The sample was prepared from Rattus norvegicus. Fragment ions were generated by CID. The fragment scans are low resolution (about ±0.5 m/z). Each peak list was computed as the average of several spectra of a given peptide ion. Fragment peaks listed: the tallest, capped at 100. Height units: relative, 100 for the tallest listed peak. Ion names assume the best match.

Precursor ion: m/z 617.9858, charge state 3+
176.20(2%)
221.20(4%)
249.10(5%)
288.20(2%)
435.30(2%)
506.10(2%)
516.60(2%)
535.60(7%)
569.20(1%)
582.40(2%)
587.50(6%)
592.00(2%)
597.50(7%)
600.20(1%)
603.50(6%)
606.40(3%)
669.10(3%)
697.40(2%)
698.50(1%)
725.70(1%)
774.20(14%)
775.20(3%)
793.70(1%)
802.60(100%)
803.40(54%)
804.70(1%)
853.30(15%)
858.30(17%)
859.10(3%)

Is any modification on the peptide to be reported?
No, none to report.

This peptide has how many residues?
15 residues long.

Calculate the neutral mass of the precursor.
Subtract 1.00728 from the m/z and multiply the result by 3: 1850.936 Da.

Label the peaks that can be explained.
y3 +FLR: 435.30
y4 +F: 582.40
y5 +D: 697.40
y9++: 587.50
y10++ +Y: 669.10
y12+++ +PL: 516.60
y13++ +G: 802.60
y13+++: 535.60
y14++ +T: 853.30
b2 +FT: 249.10
a2: 221.20
y12++ or b13-H2O++: 774.20
y5 M+1: 698.50

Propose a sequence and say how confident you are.
FTGPLYYANKDFFLR (confident)

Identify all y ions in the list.
y3, y4, y5, y9, y10, y12, y13 and y14.

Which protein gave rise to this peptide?
Sulfate anion transporter 1 (Slc26a1, P45380), residues 546 to 560.

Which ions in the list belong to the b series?
b2.